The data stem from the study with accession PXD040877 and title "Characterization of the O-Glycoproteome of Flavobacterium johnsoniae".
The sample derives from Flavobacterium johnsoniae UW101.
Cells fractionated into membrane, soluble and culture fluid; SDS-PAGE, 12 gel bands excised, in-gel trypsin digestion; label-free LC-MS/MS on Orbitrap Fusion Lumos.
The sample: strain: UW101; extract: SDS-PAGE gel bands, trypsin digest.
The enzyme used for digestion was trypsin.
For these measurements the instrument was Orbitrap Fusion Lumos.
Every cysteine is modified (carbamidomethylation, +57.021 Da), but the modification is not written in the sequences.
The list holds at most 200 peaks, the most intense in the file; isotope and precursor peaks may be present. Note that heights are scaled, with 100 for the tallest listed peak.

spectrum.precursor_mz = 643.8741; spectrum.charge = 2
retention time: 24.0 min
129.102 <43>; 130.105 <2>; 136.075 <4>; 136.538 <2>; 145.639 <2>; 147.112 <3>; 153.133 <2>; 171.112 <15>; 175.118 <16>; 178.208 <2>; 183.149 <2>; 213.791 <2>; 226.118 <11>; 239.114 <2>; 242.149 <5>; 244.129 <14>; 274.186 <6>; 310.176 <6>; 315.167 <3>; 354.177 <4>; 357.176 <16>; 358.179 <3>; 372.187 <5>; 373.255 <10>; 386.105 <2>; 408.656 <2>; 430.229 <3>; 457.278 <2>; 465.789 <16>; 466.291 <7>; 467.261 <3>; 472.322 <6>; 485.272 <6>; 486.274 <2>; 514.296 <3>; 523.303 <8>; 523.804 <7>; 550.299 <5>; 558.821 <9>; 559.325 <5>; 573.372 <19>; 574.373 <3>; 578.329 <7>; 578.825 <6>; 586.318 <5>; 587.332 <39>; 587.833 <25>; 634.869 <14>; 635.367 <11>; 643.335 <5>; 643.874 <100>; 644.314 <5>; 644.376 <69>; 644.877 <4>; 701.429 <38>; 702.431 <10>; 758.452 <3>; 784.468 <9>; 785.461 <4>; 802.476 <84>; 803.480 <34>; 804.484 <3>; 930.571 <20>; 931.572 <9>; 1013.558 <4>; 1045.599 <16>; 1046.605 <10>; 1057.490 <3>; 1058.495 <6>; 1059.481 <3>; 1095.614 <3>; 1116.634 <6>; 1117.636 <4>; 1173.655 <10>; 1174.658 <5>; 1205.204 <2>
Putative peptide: IGADKTQTVVVR (secure, 99%)
Chemical formula: C55H99N17O18
Calculated mass: 1285.7354 Da
Mass error: -1.4 ppm
Taxon: Flavobacterium johnsoniae
Stretches of unproven order: none
Assignments:
m/z 175.12: y1 +R
m/z 274.19: y2 +V
m/z 373.26: y3 +V
m/z 472.32: y4 +V
m/z 573.37: y5 +T
m/z 701.43: y6 +Q
m/z 802.48: y7 +T
m/z 930.57: y8 +K
m/z 465.79: y8 2+
m/z 1045.60: y9 +D
m/z 523.30: y9 2+
m/z 1116.63: y10 +A
m/z 558.82: y10 2+
m/z 1173.66: y11 +G
m/z 587.33: y11 2+
m/z 171.11: b2 +IG
m/z 242.15: b3 +A
m/z 357.18: b4 +D
m/z 485.27: b5 +K
m/z 586.32: b6 +T
m/z 1013.56: b10
m/z 784.47: y7-H2O
m/z 457.28: y8-NH3 2+
m/z 514.30: y9-H2O 2+
m/z 578.33: y11-H2O 2+
m/z 467.26: b5-H2O
m/z 634.87: p-H2O 2+
m/z 643.87: p 2+
m/z 244.13: int. DK
m/z 315.17: int. ADK
m/z 372.19: int. GADK
m/z 430.23: int. TQTV
m/z 358.18: b4 isotope
m/z 466.29: y8 2+ isotope
m/z 486.27: b5 isotope
m/z 523.80: y9 2+ isotope
m/z 559.33: y10 2+ isotope
m/z 574.37: y5 isotope
m/z 587.83: y11 2+ isotope
m/z 635.37: p-H2O 2+ isotope
m/z 644.38: p 2+ isotope
m/z 644.88: p 2+ 2nd isotope
m/z 702.43: y6 isotope
m/z 803.48: y7 isotope
m/z 804.48: y7 2nd isotope
m/z 931.57: y8 isotope
m/z 1046.61: y9 isotope
m/z 1117.64: y10 isotope
m/z 1174.66: y11 isotope